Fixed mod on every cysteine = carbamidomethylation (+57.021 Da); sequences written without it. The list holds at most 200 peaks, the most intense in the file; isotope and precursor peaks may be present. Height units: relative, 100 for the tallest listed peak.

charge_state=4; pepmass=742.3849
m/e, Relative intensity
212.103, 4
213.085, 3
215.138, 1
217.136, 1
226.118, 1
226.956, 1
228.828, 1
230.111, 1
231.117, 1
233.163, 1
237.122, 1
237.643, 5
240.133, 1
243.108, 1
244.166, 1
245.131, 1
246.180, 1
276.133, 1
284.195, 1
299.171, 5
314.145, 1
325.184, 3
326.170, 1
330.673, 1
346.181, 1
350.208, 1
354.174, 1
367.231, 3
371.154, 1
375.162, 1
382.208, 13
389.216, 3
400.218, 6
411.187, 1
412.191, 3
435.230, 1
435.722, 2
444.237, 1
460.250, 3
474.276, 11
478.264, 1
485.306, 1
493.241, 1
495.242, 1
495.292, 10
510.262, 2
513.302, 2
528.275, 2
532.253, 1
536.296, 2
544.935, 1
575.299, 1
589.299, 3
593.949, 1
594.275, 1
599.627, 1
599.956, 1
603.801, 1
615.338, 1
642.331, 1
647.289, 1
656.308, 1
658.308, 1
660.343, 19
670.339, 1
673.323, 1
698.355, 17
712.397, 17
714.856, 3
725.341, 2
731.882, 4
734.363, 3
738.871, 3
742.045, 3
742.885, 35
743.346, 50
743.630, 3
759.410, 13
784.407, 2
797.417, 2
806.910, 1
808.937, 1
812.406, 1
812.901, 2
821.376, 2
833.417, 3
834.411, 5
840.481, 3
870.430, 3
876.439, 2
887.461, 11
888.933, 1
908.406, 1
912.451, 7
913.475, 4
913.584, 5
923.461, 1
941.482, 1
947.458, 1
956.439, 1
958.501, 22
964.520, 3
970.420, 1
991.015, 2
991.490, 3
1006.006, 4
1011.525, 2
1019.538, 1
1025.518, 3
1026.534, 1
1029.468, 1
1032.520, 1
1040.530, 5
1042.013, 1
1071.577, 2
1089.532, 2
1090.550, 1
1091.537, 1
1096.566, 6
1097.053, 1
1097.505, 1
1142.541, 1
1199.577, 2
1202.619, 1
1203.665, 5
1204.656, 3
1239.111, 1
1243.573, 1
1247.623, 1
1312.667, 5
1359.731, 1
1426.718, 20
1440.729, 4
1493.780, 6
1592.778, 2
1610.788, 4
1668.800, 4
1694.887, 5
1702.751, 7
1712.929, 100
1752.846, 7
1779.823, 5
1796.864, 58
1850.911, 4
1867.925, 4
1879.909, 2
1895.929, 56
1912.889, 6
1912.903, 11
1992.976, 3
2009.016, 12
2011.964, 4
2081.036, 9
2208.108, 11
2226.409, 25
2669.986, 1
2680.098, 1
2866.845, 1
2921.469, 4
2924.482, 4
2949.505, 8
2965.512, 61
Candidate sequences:
#1 (+43.01)-RPDGNYSRPILNPSGEVIAQVADGNRK 0.85
Modifications: carbamylation on the N-terminus
Chemical formula: C125H204N42O42
Theoretical neutral mass: 2965.5118 Da
Intensity explained: 34%
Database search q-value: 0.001
Protein: Aldehyde dehydrogenase domain-containing protein (NEMVEDRAFT_v1g235302, A7SDD6)
Location: 577-603
Species: Nematostella vectensis
Measured neutral mass: 2965.510 Da
Order taken from the database: R1-D3, G4-I10, P13-S14, G24-K27
Annotated peaks: y4 at 474.276, y4 2+ at 237.643, y5 at 589.299, y6 at 660.343, y6 2+ at 330.673, y7 at 759.410, y8 at 887.461, y8 2+ at 444.237, y9 at 958.501, y10 at 1071.577, y10 2+ at 536.296, b3 at 412.191, b10 at 1199.577, b11 at 1312.667, b12 at 1426.718, b14 at 1610.788, b15 2+ at 834.411, b16 at 1796.864, b16 3+ at 599.627, b17 at 1895.929, b18 at 2009.016, b18 3+ at 670.339, b19 2+ at 1040.530, b20 at 2208.108, y6-H2O at 642.331, y8-NH3 at 870.430, y8-H2O 2+ at 435.230, y8-NH3 2+ at 435.722, y9-NH3 at 941.482, b14-H2O at 1592.778, b16-NH3 at 1779.823, a17 at 1867.925, internal VIA at 284.195, internal AQV at 299.171, internal LNP at 325.184, internal PSGE at 371.154, b16 3+ isotope at 599.956

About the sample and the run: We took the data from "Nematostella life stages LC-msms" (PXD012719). The sample analysed here came from Nematostella vectensis. enzyme=trypsin. Data acquired on Q Exactive. The software merged each recognised isotope cluster into one peak at charge 1.